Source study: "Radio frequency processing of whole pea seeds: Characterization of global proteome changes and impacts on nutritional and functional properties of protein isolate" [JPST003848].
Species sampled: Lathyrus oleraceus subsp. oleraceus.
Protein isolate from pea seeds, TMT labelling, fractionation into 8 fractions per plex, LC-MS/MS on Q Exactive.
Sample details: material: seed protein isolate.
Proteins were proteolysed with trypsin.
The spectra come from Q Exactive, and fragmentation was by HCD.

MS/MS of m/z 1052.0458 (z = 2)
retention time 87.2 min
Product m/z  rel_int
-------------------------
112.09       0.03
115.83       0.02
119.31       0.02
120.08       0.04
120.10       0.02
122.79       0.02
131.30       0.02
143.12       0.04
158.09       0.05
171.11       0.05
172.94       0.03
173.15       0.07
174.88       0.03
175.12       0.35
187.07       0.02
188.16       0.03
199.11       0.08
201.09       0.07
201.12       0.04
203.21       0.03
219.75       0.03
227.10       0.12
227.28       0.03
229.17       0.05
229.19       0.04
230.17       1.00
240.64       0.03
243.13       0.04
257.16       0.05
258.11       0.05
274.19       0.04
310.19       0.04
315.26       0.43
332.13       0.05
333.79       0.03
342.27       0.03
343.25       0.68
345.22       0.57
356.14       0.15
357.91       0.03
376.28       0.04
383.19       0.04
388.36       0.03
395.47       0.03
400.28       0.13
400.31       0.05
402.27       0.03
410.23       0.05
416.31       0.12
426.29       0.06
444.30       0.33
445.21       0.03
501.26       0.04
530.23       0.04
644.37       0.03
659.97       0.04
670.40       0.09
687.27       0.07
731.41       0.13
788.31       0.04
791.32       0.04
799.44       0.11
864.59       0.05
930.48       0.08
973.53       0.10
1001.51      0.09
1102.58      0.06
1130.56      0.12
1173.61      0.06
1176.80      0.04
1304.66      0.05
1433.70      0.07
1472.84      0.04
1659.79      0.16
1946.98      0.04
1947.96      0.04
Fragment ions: y(1) = 175.12; y(2) = 274.19; y(3) = 345.22; y(6) = 644.37; y(7) = 731.41; y(9) = 973.53; y(10) = 1102.58; y(11) = 1173.61; y(12) = 1304.66; y(13) = 1433.70; y(15) = 1659.79; b(1) = 343.25; b(2) = 444.30; b(4) = 670.40; b(5) = 799.44; b(6) = 930.48; b(7) = 1001.51; b(8) = 1130.56; y(1)-NH3 = 158.09; y(2)-NH3 = 257.16; b(2)-H2O = 426.29; a(1) = 315.26; a(2) = 416.31; internal AV-CO = 143.12; internal AV = 171.11; internal AD = 187.07; internal TP = 199.11; internal AE = 201.09; internal SL = 201.12; internal PE = 227.10; internal EI = 243.13; internal ADA = 258.11; internal EMA = 332.13; internal PEE = 356.14; internal MAEI = 445.21; internal PEEMAE = 687.27; imm. R-NH3 = 112.09; cleaved tag = 230.17
Best candidate: [+229.1629]-LTPEEMAEIESLADAVR
Chance of being right: 99%
Chemical formula: C87[13C]4H152N21[15N]O32S
Share of listed intensity explained: 80%
Backbone bonds with an ion: 12 of 16
Observed mass: 2102.077 Da
Order not shown by the fragments: P3-E4, I9-E10, L12-D14